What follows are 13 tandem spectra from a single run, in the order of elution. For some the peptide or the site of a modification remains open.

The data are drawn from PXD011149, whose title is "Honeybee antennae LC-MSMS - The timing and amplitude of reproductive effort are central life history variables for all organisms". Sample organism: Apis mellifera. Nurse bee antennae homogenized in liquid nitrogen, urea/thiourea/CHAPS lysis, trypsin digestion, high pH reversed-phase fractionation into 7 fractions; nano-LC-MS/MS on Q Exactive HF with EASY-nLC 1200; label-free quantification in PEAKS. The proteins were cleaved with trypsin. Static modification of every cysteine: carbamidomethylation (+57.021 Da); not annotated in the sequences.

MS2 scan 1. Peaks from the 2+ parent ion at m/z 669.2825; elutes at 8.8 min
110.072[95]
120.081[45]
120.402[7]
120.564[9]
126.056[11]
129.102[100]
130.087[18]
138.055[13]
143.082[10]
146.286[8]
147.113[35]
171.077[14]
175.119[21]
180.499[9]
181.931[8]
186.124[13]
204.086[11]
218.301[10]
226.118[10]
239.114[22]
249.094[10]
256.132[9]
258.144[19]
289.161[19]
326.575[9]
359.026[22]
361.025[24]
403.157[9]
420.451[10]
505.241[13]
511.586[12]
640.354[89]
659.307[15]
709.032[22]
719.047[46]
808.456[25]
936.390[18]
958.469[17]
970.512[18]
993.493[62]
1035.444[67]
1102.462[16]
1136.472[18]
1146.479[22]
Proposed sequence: HTVCTM[Oxidation]SSENR
Probability correct: 60%
Lower-ranked matches: anything else, 40%
Explained peaks: 110.07 -> immonium H | 239.11 -> b2+ | 175.12 -> y1+ | 289.16 -> y2+ | 936.39 -> y8-CH4SO+ | 505.24 -> y4+

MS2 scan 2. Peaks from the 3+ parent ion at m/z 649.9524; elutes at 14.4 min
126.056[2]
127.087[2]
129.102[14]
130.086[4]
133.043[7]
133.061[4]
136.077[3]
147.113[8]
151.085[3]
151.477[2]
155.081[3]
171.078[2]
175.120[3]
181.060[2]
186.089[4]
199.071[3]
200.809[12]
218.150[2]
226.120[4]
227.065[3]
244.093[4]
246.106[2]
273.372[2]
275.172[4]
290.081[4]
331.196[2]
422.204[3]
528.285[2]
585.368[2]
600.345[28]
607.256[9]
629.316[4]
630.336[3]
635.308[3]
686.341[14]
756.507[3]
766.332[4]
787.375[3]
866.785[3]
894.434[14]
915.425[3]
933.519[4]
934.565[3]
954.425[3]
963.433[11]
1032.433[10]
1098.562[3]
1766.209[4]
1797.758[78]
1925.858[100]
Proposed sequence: no peptide assigned

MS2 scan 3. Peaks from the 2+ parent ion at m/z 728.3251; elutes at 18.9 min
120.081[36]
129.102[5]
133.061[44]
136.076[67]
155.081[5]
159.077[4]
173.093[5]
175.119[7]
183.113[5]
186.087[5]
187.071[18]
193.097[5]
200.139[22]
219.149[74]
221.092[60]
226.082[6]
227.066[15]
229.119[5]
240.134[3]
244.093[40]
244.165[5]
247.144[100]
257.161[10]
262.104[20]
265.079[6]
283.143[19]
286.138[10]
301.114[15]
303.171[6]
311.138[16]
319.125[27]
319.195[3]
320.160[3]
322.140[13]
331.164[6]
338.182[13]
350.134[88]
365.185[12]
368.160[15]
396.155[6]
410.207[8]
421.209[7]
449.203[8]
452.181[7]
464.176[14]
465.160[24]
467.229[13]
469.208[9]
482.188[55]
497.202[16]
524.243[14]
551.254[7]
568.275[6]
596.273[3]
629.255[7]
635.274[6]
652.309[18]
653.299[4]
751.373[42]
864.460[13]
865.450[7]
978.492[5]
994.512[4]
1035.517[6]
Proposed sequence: no reliable match

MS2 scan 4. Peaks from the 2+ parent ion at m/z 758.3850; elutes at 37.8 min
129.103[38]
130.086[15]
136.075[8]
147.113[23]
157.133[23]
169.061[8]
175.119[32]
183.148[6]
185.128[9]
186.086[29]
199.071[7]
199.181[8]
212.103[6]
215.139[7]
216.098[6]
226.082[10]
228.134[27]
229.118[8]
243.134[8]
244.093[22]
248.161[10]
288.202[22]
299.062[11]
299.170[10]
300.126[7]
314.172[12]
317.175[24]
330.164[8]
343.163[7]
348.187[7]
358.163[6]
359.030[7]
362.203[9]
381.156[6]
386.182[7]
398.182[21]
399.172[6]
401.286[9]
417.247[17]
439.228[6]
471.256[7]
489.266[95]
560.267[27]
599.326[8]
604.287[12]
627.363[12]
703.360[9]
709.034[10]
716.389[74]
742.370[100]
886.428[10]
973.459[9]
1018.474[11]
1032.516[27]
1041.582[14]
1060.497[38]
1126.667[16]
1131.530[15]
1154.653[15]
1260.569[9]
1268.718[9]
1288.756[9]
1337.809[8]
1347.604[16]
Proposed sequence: GQNAITDIVDPSTGK
Probability correct: 90%
Explained peaks: 489.27 -> y5+ | 129.10 -> y1-H2O+ | 186.09 -> b2+ | 1032.52 -> y10+ | 147.11 -> y1+ | 130.09 -> y1-NH3+ | 604.29 -> y6+ | 299.17 -> int NAI | 703.36 -> y7+ | 169.06 -> b2-NH3+ | 330.16 -> int ITD | 471.26 -> y5-H2O+ | 300.13 -> b3+
Probable second peptide in the scan: ENLETLGGISEASSEGTTHSVR (3+), giving 175.12 -> y1+ | 244.09 -> b2+ | 599.33 -> y5+ | 886.43 -> y8+ | 973.46 -> y9+ | 1060.50 -> y10+ | 1131.53 -> y11+ | 1260.57 -> y12+ | 1347.60 -> y13+

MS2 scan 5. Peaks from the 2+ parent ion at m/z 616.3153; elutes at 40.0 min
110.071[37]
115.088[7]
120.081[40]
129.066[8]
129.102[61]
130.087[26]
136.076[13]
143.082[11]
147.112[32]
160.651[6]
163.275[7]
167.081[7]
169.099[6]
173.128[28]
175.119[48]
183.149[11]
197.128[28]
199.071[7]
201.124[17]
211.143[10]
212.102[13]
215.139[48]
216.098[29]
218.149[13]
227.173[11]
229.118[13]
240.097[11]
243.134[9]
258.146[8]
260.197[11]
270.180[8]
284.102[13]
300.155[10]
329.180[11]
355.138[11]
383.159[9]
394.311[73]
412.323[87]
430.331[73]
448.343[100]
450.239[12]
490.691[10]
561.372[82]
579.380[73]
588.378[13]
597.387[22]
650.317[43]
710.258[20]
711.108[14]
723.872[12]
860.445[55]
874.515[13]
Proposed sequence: ELEPLAEMTAK
Probability correct: 90%
Explained peaks: 129.10 -> y1-H2O+ | 860.45 -> y8+ | 215.14 -> a2+ | 650.32 -> y6+ | 147.11 -> y1+ | 130.09 -> y1-NH3+ | 201.12 -> y2-NH3+ | 218.15 -> y2+ | 450.24 -> y4+ | 243.13 -> b2+

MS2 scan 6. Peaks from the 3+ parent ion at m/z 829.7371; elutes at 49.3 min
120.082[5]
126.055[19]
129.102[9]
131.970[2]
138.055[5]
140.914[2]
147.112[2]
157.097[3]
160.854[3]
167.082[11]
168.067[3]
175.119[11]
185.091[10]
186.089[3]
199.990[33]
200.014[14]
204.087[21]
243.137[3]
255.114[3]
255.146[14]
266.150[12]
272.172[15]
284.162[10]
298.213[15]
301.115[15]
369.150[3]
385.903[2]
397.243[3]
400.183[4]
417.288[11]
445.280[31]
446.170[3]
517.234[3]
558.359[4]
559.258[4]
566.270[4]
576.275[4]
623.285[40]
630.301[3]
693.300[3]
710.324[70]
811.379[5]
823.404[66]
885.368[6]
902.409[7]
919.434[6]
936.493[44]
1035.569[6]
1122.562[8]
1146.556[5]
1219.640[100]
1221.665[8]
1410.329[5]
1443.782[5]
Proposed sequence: none found

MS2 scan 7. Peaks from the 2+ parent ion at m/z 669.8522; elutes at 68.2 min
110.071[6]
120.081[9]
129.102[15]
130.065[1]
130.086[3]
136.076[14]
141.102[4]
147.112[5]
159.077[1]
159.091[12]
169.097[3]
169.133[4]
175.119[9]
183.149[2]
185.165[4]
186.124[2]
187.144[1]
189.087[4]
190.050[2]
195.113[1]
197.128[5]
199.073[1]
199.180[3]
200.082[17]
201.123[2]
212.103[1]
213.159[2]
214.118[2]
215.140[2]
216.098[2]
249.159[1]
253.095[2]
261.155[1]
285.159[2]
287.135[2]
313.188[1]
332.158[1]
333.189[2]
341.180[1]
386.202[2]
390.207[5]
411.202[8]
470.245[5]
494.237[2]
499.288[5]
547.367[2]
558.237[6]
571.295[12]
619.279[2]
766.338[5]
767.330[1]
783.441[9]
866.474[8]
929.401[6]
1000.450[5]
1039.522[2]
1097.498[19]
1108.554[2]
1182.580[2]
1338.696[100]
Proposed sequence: no peptide assigned

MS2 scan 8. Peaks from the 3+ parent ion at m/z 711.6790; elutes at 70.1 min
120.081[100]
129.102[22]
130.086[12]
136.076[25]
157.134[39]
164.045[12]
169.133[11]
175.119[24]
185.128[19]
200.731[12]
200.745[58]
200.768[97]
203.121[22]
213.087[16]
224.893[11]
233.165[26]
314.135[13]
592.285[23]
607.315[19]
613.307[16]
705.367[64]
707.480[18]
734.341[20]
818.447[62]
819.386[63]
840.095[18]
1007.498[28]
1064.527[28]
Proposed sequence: not identified

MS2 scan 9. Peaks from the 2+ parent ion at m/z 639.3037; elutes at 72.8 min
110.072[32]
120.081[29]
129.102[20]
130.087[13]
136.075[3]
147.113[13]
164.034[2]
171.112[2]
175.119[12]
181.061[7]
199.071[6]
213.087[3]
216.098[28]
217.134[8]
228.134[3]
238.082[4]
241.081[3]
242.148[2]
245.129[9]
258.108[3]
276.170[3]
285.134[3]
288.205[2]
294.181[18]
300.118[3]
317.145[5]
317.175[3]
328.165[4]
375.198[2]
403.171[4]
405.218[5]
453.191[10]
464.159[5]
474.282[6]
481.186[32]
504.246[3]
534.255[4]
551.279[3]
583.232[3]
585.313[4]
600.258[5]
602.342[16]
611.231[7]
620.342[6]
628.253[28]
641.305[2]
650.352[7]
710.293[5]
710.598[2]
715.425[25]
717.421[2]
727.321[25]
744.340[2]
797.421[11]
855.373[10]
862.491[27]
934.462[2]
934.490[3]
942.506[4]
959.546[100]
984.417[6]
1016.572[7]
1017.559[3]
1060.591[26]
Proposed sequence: unassigned
Part of the spectrum fits: SQTPFIQWLR (2+), giving 175.12 -> y1+ | 216.10 -> b2+ | 288.21 -> y2+ | 317.15 -> b3+ | 474.28 -> y3+ | 602.34 -> y4+ | 715.43 -> y5+ | 862.49 -> y6+ | 959.55 -> y7+ | 1060.59 -> y8+

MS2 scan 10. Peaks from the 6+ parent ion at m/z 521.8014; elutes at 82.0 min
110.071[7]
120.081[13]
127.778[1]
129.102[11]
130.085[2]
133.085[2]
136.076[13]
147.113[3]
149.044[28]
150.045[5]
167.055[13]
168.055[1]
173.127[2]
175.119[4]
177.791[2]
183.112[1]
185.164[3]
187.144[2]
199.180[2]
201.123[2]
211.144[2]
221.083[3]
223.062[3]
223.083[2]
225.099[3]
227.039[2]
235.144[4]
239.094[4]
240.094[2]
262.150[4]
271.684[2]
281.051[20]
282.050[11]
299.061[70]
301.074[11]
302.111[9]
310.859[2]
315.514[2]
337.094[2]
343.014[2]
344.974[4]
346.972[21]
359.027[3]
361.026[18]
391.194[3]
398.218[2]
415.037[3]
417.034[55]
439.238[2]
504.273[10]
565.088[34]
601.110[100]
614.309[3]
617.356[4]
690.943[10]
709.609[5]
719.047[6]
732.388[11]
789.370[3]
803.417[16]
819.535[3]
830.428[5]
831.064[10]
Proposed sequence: unidentified

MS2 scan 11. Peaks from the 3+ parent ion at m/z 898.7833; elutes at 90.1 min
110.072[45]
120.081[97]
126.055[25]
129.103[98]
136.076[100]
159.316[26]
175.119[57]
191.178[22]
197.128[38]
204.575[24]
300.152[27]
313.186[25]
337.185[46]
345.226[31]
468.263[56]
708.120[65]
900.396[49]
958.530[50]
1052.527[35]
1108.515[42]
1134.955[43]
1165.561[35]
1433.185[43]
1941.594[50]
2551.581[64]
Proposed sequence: unidentified

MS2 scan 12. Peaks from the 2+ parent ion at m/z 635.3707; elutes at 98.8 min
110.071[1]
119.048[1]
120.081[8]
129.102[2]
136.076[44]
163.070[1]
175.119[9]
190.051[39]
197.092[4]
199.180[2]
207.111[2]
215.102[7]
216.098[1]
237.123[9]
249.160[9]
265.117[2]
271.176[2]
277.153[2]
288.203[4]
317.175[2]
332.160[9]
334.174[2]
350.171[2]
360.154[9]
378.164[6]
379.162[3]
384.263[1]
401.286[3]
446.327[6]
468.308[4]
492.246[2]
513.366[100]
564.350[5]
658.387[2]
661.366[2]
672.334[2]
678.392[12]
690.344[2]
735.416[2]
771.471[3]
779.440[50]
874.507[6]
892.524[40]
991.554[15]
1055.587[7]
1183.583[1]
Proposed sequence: no peptide assigned

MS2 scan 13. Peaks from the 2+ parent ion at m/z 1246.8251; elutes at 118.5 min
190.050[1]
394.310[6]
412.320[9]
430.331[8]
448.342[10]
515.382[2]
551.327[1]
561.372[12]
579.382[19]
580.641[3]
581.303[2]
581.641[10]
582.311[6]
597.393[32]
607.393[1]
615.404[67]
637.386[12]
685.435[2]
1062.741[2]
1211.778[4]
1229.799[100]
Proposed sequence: not identified